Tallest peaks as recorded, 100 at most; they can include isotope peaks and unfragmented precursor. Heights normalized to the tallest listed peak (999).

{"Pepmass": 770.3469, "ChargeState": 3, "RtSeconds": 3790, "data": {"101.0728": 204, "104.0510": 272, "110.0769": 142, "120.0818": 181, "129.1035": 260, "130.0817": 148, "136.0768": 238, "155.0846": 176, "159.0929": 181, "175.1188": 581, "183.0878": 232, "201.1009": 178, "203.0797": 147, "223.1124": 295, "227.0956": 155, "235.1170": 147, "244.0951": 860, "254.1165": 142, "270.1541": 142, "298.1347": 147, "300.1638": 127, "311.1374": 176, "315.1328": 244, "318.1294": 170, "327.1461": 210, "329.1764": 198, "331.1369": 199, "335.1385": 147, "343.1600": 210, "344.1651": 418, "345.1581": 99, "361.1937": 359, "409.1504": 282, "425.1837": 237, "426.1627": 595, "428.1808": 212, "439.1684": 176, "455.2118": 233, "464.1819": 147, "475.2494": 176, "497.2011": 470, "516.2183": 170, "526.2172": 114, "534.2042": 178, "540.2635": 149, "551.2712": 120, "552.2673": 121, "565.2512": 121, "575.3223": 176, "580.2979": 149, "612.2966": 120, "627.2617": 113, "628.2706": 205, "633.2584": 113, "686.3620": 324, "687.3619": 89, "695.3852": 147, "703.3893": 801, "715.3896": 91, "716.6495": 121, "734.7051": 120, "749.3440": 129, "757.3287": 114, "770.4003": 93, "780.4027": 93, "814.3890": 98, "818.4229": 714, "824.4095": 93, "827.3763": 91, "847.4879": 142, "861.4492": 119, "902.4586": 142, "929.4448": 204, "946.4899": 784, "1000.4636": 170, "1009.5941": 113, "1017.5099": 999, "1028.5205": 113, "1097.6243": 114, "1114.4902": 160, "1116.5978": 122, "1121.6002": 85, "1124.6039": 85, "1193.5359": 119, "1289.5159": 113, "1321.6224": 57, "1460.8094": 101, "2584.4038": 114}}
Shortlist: {"QAQDAMMSSDQVAQDQTLWR": 0.90}
PTMs: none
Chemical formula: C94H149N29O35S2
Calculated mass: 2308.0212 Da
Share of listed intensity explained: 49%
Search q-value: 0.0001
Protein match: UPF0182 protein Cgl0786/cg0896 (Cgl0786, Q8NS93)
Residues: 816-835
Species: Corynebacterium glutamicum
Neutral mass: 2308.019 Da
Labelled peaks:
y1: 175.1188
y2: 361.1937
y4: 575.3223
y5: 703.3893
y6: 818.4229
y7: 946.4899
y8: 1017.5099
y9: 1116.5978
y2-NH3: 344.1651
y5-NH3: 686.3620
y7-NH3: 929.4448
b3-NH3: 311.1374
b4-H2O: 425.1837
b4-NH3: 426.1627
b5-NH3: 497.2011
b6-H2O: 627.2617
a1: 101.0728
a3: 300.1638
internal-QD: 244.0951
internal-AQD: 315.1328
internal-DQV: 343.1600
imm M: 104.0510
imm W: 159.0929
y5-NH3 13C: 687.3619

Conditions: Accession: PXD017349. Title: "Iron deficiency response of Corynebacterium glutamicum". The sample was prepared from Corynebacterium glutamicum ATCC 13032. Sample conditions: strain: ATCC 13032; genotype: wild type; material: cells; medium: glucose minimal medium; time: late exponential phase; treatment: regular iron; dose: 36 µM iron. Digestion protease: trypsin. Which instrument? TripleTOF 6600.